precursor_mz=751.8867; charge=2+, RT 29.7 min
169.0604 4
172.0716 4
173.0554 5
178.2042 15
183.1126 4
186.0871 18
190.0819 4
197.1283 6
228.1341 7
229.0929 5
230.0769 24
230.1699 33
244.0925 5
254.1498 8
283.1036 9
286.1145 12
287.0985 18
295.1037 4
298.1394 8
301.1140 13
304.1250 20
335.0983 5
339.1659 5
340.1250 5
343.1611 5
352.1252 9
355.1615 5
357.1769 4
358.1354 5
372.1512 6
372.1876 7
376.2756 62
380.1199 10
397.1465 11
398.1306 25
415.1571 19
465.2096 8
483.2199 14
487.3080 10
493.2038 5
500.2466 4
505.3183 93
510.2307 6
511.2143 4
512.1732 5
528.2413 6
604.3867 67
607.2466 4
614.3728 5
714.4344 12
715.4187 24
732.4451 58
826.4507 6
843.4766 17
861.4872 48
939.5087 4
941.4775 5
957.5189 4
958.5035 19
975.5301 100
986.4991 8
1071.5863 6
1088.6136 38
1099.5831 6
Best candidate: GGDGQINEQVEK[TMT6plex]
Certainty: confident, 99%
Theoretical neutral mass: 1501.7575 Da | Intensity explained: 78% | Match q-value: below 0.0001 | Stretches of unproven order: G1-D3
Fragment ions:
| m/z | ion |
|---|---|
| 376.28 | y1 |
| 505.32 | y2 |
| 604.39 | y3 |
| 732.45 | y4 |
| 861.49 | y5 |
| 975.53 | y6 |
| 1088.61 | y7 |
| 230.08 | b3 |
| 287.10 | b4 |
| 415.16 | b5 |
| 528.24 | b6 |
| 487.31 | y2-H2O |
| 714.43 | y4-H2O |
| 715.42 | y4-NH3 |
| 843.48 | y5-H2O |
| 957.52 | y6-H2O |
| 958.50 | y6-NH3 |
| 1071.59 | y7-NH3 |
| 397.15 | b5-H2O |
| 398.13 | b5-NH3 |
| 510.23 | b6-H2O |
| 511.21 | b6-NH3 |
| 500.25 | a6 |
| 173.06 | internal-GD |
| 186.09 | internal-GQ |
| 228.13 | internal-IN |
| 244.09 | internal-NE |
| 301.11 | internal-DGQ |
| 339.17 | internal-INE-H2O |
| 357.18 | internal-INE |
| 358.14 | internal-GDGQ |
| 372.15 | internal-NEQ |
| 230.17 | cleaved tag |

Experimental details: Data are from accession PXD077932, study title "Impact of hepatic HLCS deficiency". The sample analysed here came from Mus musculus. Sample details: run type: fraction series; material: liver; genotype: Hlcs floxed; time: 24 h fasted; tmt mix: eGFP-injected control and iCre-injected Hlcs liver knockout; fraction: 21. Proteins were digested with trypsin. Tandem mass spectra were obtained on Orbitrap Fusion Lumos by means of HCD fragmentation.